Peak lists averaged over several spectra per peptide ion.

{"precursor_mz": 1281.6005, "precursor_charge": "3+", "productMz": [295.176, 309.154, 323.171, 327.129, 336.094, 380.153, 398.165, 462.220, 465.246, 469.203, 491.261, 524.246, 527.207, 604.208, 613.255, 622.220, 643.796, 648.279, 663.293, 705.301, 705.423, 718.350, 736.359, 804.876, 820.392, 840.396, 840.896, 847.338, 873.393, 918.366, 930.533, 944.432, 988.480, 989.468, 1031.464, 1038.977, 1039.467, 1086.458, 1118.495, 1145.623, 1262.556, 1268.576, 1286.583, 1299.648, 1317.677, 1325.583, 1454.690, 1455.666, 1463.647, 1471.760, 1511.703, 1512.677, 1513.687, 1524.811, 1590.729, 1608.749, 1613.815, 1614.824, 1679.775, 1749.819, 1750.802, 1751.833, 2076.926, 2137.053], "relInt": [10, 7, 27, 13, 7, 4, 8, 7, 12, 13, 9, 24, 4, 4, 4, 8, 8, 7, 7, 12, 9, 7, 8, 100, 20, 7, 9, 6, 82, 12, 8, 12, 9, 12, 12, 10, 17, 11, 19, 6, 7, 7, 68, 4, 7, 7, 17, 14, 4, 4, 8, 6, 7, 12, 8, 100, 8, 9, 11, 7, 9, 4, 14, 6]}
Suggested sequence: S(ph)PAASGAPQAPAPAALLAGSPGGDAAPGPAPASSAPAGGEDAEK
Est. probability: 98%
Modifications: phosphorylation on S1
Molecular formula: C160H253N46O62P
Calculated mass: 3841.7796 Da
Backbone bonds with an ion: 20 of 43
Source protein: Y-box-binding protein 3 (Ybx3, Q9JKB3)
Organism: Mus musculus
Residues whose order the peaks leave open: S1-A3, A4-A7, P8-Q9, P11-A12, P13-A15, L16-S20, P21-D24, P29-A30, P31-A32, P36-A37, G39-E40, D41-K44
Assigned peaks: {"462.220": "y4", "648.279": "y6", "705.301": "y7", "873.393": "y9", "944.432": "y10", "1031.464": "y11", "1118.495": "y12", "1286.583": "y14", "643.796": "y14 2+", "1454.690": "y16", "1511.703": "y17", "1608.749": "y18", "804.876": "y18 2+", "840.396": "y19 2+", "1750.802": "y20", "2076.926": "y24", "1038.977": "y24 2+", "336.094": "b3", "622.220": "b7", "847.338": "b9", "918.366": "b10", "1086.458": "b12", "1325.583": "b15", "1268.576": "y14-H2O", "1590.729": "y18-H2O", "309.154": "b4-H3PO4", "524.246": "b7-H3PO4", "604.208": "b7-H2O", "820.392": "b10-H3PO4", "988.480": "b12-H3PO4", "1524.811": "b18-H3PO4", "1749.819": "b20-NH3", "2137.053": "b26-H3PO4", "323.171": "APGP internal", "327.129": "PGGD internal", "398.165": "PGGDA internal", "465.246": "PQAPA internal", "469.203": "PGGDAA internal", "491.261": "PGPAPA internal", "527.207": "PAGGED internal", "840.896": "y19 2+ M+1", "1039.467": "y24 2+ M+1", "1751.833": "y20 M+1"}

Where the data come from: The sample analysed here came from Mus musculus. Dissociation method: HCD.